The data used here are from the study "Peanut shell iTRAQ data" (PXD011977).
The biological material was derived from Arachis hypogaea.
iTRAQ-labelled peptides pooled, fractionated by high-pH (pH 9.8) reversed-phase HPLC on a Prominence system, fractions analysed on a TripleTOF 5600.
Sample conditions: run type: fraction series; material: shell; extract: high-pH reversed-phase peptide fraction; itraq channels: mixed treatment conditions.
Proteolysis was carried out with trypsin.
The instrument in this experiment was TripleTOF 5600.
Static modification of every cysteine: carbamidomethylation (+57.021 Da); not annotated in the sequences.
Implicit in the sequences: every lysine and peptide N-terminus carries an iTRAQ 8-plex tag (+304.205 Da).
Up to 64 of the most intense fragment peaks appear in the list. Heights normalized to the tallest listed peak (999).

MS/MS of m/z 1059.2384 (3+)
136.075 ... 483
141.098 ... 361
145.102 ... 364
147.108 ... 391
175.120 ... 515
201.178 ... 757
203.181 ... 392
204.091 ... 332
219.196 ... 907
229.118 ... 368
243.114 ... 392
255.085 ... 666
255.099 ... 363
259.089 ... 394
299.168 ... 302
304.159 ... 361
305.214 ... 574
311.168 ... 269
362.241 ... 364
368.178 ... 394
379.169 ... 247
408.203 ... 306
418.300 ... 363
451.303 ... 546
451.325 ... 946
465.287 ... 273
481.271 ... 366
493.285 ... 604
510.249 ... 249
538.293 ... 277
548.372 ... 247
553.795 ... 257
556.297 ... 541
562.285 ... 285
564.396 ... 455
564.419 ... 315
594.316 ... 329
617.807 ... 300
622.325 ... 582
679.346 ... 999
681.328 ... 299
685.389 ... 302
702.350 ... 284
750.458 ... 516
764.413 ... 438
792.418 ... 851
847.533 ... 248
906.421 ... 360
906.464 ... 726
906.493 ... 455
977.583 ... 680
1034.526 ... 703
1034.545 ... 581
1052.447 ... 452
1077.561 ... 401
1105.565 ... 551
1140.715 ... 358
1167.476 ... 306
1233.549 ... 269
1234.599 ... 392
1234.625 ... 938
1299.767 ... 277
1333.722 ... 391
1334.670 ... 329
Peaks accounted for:
* 136.08 = imm Y
* 305.21 = cleaved tag
* 362.24 = b1
* 451.33 = y1
* 465.29 = a2
* 564.40 = y2
* 594.32 = a3
* 622.33 = b3
* 679.35 = b4
* 685.39 = y9-NH3^2
* 750.46 = y4
* 792.42 = b5
* 906.46 = b6
* 977.58 = y6
* 1034.53 = b7
* 1077.56 = a8
* 1105.57 = b8
* 1234.60 = b9
* 1333.72 = y22-NH3^2
Peptide: GMEGLNQAEVGTGLQVFYNLGELK
Estimated confidence: 99%
Chemical formula: C127[13C]14H227N35[15N]2O43S; Calculated monoisotopic mass: 3174.6845 Da; Precursor error: +2.8 ppm; Intensity explained: 37%; From protein: Conserved oligomeric Golgi complex subunit 5 (Ahy_A07g031409, A0A445C3T7); Protein positions: 250-273; Organism: Arachis hypogaea; Order not fixed by the main ion series: M2-E3, V10-Y18, N19-L20, G21-E22